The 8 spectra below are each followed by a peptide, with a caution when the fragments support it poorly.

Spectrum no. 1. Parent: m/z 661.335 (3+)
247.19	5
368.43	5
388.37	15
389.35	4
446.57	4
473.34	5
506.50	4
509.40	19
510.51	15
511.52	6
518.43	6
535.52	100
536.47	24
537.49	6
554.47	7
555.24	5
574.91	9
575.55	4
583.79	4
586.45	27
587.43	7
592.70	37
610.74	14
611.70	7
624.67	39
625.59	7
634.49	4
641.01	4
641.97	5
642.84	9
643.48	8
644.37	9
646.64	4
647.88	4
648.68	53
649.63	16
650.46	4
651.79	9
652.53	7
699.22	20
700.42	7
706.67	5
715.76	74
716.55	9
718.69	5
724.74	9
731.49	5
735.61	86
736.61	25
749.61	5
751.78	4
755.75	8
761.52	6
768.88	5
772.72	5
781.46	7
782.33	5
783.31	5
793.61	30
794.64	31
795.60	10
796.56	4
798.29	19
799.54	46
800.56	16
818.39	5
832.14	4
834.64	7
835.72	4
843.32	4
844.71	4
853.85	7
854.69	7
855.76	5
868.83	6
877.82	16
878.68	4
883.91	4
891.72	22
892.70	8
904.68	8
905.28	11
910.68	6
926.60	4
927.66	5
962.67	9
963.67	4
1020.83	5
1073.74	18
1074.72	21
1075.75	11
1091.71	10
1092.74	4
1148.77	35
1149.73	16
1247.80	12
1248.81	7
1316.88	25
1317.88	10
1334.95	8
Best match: VEDEIGGVYEGVSIFNVR - 99%
Monoisotopic mass: 1980.9793 Da; Bonds covered: 13 of 17; Protein's organism: Selaginella moellendorffii; Precursor neutral mass: 1980.983 Da
Marked peaks:
m/z 368.43: y6++
m/z 388.37: y3
m/z 389.35: y3 isotope
m/z 473.34: b4
m/z 518.43: y4-NH3
m/z 535.52: y4
m/z 536.47: y4 isotope
m/z 574.91: b11++
m/z 586.45: b5
m/z 587.43: b5 isotope
m/z 592.70: y10++
m/z 624.67: b12++
m/z 643.48: b6
m/z 648.68: y5
m/z 649.63: y5 isotope
m/z 699.22: y13++
m/z 715.76: b14-H2O++
m/z 724.74: b14++
m/z 735.61: y6
m/z 736.61: y6 isotope
m/z 755.75: y14++
m/z 798.29: b15++
m/z 799.54: b8
m/z 800.56: b8 isotope
m/z 834.64: y7
m/z 835.72: y7 isotope
m/z 877.82: y16++
m/z 891.72: y8
m/z 892.70: y8 isotope
m/z 904.68: b17++
m/z 962.67: b9
m/z 963.67: b9 isotope
m/z 1020.83: y9
m/z 1091.71: b10
m/z 1092.74: b10 isotope
m/z 1148.77: b11
m/z 1149.73: b11 isotope
m/z 1247.80: b12
m/z 1248.81: b12 isotope

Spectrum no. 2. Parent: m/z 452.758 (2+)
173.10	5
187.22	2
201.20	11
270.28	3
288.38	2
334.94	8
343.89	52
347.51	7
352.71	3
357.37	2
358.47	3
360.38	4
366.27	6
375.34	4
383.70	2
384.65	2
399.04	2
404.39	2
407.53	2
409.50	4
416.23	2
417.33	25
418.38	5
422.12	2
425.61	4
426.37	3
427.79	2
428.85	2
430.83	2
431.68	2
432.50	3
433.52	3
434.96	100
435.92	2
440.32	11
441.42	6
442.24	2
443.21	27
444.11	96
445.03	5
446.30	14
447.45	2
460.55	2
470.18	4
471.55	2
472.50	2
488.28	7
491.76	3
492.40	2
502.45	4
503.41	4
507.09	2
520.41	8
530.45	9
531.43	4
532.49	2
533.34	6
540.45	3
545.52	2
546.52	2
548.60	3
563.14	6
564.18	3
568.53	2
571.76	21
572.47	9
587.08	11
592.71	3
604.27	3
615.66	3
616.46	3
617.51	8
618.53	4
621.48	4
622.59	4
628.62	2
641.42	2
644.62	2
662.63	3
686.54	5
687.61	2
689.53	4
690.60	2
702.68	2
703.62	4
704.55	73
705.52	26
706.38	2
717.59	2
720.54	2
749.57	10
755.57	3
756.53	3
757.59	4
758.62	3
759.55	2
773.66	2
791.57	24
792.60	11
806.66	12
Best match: ISSSIGNVK - 99%
Monoisotopic mass: 903.5025 Da; Bonds covered: 6 of 8; Precursor neutral mass: 903.501 Da
Marked peaks:
m/z 201.20: b2
m/z 270.28: b3-H2O
m/z 343.89: y7-H2O++
m/z 357.37: b4-H2O
m/z 360.38: y3
m/z 375.34: b4
m/z 417.33: y4
m/z 418.38: y4 isotope
m/z 444.11: prec-H2O++
m/z 488.28: b5
m/z 530.45: y5
m/z 617.51: y6
m/z 618.53: y6 isotope
m/z 641.42: b7-H2O
m/z 686.54: y7-H2O
m/z 687.61: y7-H2O isotope
m/z 704.55: y7
m/z 705.52: y7 isotope
m/z 791.57: y8
m/z 792.60: y8 isotope

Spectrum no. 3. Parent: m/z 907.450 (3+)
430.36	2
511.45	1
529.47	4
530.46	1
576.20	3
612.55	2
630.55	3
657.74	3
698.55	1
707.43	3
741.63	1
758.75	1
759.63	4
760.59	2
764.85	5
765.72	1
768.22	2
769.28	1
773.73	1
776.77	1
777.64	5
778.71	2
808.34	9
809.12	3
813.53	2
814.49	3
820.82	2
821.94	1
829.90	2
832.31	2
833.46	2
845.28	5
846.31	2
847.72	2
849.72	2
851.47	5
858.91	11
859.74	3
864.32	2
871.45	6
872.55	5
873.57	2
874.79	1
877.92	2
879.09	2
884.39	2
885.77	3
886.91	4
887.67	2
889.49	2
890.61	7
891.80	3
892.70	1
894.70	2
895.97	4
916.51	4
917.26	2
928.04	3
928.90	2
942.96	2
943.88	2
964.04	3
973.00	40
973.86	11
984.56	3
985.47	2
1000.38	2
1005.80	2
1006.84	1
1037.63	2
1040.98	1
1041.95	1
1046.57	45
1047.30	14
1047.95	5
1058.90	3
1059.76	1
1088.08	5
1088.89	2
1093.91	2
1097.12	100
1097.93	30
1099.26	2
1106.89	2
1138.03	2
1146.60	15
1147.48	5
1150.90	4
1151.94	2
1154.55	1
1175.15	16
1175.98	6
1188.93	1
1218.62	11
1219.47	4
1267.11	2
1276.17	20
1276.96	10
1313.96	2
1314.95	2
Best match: AVDSGVTFLDTSDVYGPHTNEVLVGK - 99%
Monoisotopic mass: 2719.3341 Da; Bonds covered: 4 of 25; Precursor neutral mass: 2719.328 Da
Marked peaks:
m/z 808.34: y15++
m/z 814.49: b16++
m/z 858.91: y16++
m/z 890.61: b9
m/z 891.80: b9 isotope

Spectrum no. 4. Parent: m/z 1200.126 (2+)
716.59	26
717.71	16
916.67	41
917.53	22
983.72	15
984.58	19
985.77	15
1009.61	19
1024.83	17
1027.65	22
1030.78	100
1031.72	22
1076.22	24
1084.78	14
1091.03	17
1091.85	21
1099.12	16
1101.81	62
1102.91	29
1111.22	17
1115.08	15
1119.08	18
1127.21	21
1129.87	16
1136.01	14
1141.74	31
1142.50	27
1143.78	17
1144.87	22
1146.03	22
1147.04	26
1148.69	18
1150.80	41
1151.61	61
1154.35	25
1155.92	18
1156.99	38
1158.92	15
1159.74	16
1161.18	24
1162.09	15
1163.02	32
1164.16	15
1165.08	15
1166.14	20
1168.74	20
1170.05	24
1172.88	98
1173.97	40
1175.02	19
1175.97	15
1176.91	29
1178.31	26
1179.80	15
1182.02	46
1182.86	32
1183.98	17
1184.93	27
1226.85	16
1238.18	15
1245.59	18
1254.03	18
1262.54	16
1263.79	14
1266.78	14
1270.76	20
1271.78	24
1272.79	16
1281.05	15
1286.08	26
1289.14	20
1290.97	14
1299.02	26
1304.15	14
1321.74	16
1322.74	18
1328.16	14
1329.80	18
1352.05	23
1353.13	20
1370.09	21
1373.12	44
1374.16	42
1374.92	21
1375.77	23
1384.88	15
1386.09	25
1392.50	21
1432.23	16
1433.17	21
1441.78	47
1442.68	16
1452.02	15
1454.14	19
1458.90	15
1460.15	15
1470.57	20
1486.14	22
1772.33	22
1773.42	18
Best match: WTVQQAAELSIAAPTIAASLDSR - 80%; alternatively another sequence or form - 20%
Precursor neutral mass: 2398.237 Da
Marked peaks:
m/z 1027.65: b9
m/z 1030.78: y10
m/z 1031.72: y10 isotope
m/z 1101.81: y11
m/z 1102.91: y11 isotope
m/z 1172.88: y12
m/z 1173.97: y12 isotope
m/z 1286.08: y13
m/z 1299.02: b12
m/z 1352.05: b13-H2O
m/z 1353.13: b13-H2O isotope
m/z 1370.09: b13
m/z 1373.12: y14
m/z 1374.16: y14 isotope
m/z 1486.14: y15

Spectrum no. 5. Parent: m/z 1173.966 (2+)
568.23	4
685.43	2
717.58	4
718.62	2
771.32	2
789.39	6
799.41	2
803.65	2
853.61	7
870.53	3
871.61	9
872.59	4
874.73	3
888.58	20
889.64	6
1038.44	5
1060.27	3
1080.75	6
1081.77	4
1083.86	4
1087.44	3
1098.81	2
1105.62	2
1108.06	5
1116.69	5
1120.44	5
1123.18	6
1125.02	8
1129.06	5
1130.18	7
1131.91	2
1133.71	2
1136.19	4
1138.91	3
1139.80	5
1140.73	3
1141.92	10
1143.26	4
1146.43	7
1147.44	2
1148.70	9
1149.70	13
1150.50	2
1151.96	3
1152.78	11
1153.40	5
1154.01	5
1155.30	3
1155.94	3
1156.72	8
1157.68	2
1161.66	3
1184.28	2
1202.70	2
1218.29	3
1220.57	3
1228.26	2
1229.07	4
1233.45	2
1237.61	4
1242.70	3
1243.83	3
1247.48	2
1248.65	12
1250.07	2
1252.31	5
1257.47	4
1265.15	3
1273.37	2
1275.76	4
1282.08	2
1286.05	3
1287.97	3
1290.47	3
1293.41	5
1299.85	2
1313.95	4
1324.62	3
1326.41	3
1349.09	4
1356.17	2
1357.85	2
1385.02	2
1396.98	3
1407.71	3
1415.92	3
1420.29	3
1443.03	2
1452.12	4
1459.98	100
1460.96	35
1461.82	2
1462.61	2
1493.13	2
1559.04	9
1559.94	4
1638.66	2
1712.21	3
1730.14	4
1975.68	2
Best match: NEDDEDAVPSNDGDAANNEAER - 90%
Monoisotopic mass: 2345.9116 Da; Bonds covered: 6 of 21; Precursor neutral mass: 2345.917 Da
Marked peaks:
m/z 789.39: b7
m/z 803.65: y7
m/z 870.53: b8-H2O
m/z 871.61: b8-NH3
m/z 872.59: b8-NH3 isotope
m/z 874.73: y8
m/z 888.58: b8
m/z 889.64: b8 isotope
m/z 1161.66: y11
m/z 1275.76: y12
m/z 1459.98: y14
m/z 1460.96: y14 isotope
m/z 1559.04: y15
m/z 1559.94: y15 isotope

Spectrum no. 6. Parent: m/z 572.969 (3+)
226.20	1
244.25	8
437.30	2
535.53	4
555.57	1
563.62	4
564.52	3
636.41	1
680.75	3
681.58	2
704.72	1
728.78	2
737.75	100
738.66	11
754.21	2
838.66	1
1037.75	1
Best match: IPVISNVDAQPHSDPK - 90%
Monoisotopic mass: 1715.8842 Da; Bonds covered: 5 of 15; Precursor neutral mass: 1715.885 Da
Marked peaks:
m/z 244.25: y2
m/z 535.53: y15+++
m/z 728.78: b14-H2O++
m/z 737.75: b14++
m/z 754.21: y14++
m/z 838.66: b8
m/z 1037.75: b10

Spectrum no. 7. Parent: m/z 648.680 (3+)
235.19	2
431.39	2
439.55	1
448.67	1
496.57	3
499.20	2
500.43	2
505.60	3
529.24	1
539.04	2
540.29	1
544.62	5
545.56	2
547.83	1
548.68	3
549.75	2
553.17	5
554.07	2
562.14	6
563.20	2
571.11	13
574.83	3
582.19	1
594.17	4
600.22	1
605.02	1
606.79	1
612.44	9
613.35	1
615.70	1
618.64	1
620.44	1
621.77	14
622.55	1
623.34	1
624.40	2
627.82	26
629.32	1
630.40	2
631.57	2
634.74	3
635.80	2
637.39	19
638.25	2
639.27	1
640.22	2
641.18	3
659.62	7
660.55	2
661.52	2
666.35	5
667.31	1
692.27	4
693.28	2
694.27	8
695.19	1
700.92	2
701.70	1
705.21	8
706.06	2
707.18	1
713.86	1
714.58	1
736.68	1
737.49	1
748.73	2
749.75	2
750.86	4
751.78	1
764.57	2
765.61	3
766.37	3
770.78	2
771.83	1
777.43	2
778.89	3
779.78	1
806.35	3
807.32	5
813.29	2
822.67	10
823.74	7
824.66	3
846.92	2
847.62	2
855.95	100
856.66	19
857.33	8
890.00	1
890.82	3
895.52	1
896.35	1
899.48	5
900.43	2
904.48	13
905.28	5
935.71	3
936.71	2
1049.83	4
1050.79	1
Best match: M(ox)SPLLSHLNLYDIANVK - 99%
Monoisotopic mass: 1943.0186 Da; Bonds covered: 10 of 16; Precursor neutral mass: 1943.018 Da
Marked peaks:
m/z 235.19: b2
m/z 431.39: y4
m/z 505.60: b9++
m/z 544.62: y5
m/z 545.56: y5 isotope
m/z 562.14: b10++
m/z 571.11: y15+++
m/z 659.62: y6
m/z 660.55: y6 isotope
m/z 694.27: y12++
m/z 750.86: y13++
m/z 764.57: b7-H2O
m/z 807.32: y14++
m/z 822.67: y7
m/z 823.74: y7 isotope
m/z 855.95: y15++
m/z 935.71: y8
m/z 936.71: y8 isotope
m/z 1049.83: y9
m/z 1050.79: y9 isotope

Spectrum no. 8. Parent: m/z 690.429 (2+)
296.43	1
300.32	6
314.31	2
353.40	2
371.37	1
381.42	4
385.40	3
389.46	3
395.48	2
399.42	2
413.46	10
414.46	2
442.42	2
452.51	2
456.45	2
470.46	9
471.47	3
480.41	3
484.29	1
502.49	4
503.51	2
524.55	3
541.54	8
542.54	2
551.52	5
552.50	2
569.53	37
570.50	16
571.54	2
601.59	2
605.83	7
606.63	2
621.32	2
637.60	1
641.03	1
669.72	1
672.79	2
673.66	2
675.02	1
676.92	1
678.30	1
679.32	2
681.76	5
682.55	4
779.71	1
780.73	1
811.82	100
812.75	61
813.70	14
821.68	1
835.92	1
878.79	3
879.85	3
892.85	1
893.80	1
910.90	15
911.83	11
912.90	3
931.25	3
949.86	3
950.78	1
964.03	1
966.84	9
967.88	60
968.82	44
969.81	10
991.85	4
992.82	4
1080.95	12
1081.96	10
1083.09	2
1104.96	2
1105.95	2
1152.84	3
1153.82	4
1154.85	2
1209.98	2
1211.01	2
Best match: VAELGVPLVIIEK - 99%
Monoisotopic mass: 1378.8436 Da; Bonds covered: 8 of 12; Precursor neutral mass: 1378.843 Da
Marked peaks:
m/z 300.32: b3
m/z 385.40: a4
m/z 389.46: y3
m/z 395.48: b4-H2O
m/z 413.46: b4
m/z 414.46: b4 isotope
m/z 442.42: a5
m/z 470.46: b5
m/z 471.47: b5 isotope
m/z 502.49: y4
m/z 503.51: y4 isotope
m/z 551.52: b6-H2O
m/z 552.50: b6-H2O isotope
m/z 569.53: b6
m/z 570.50: b6 isotope
m/z 681.76: prec-H2O++
m/z 779.71: b8
m/z 811.82: y7
m/z 812.75: y7 isotope
m/z 878.79: b9
m/z 910.90: y8
m/z 911.83: y8 isotope
m/z 949.86: y9-H2O
m/z 967.88: y9
m/z 968.82: y9 isotope
m/z 991.85: b10
m/z 1080.95: y10
m/z 1081.96: y10 isotope
m/z 1209.98: y11
m/z 1211.01: y11 isotope

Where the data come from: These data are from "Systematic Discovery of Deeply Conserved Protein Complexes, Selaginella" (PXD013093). In terms of species, the sample is from Selaginella moellendorffii. Proteolytic enzyme: trypsin. Mass spectrometer used: Orbitrap Fusion Lumos. Low-resolution MS/MS; allow 0.5 m/z on fragment masses.